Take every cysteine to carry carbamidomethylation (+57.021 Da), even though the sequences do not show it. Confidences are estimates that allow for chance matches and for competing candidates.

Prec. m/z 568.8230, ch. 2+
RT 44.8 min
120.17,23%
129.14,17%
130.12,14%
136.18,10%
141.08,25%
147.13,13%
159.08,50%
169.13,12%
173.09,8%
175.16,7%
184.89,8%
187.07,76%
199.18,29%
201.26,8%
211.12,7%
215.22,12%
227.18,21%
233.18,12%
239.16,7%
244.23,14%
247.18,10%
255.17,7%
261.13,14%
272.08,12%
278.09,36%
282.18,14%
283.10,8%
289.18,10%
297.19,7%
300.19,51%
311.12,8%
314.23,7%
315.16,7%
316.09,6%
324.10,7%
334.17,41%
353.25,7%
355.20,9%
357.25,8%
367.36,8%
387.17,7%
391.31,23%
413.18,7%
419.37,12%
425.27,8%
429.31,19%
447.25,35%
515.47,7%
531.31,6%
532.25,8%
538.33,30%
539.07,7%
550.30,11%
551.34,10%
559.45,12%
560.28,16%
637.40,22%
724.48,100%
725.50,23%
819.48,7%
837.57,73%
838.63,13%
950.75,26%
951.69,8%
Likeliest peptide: GEILSVFIMK (prob. 0.99)
Formula: C53H89N11O14S
Calculated monoisotopic mass: 1135.6311 Da
Cleavages seen: 8 of 9
Protein match: Bifunctional aspartokinase/homoserine dehydrogenase (thrA, P57290)
Protein positions: 126-135
Precursor neutral mass: 1135.631 Da
Stretches of unproven order: G1-E2
Peak identities: 120.17 (F immonium), 129.14 (y1-H2O), 147.13 (y1), 159.08 (a2), 169.13 (b2-H2O), 187.07 (b2), 261.13 (y2-NH3), 278.09 (y2), 282.18 (b3-H2O), 300.19 (b3), 391.31 (y3), 413.18 (b4), 419.37 (y7 2+), 531.31 (y9-H2O 2+), 538.33 (y4), 637.40 (y5), 724.48 (y6), 725.50 (y6 M+1), 819.48 (y7-H2O), 837.57 (y7), 838.63 (y7 M+1), 950.75 (y8), 951.69 (y8 M+1)

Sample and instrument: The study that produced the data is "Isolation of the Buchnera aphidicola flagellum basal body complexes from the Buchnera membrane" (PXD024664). Derived from Buchnera aphidicola str. APS (Acyrthosiphon pisum). Sample conditions: strain: APS (symbiont of Acyrthosiphon pisum); material: Buchnera cells isolated from pea aphids; host: Acyrthosiphon pisum line LSR1, 4th instar. Cleaved with trypsin. The experiment used Orbitrap Fusion as its mass spectrometer. Fragment m/z values are accurate only to about 0.5.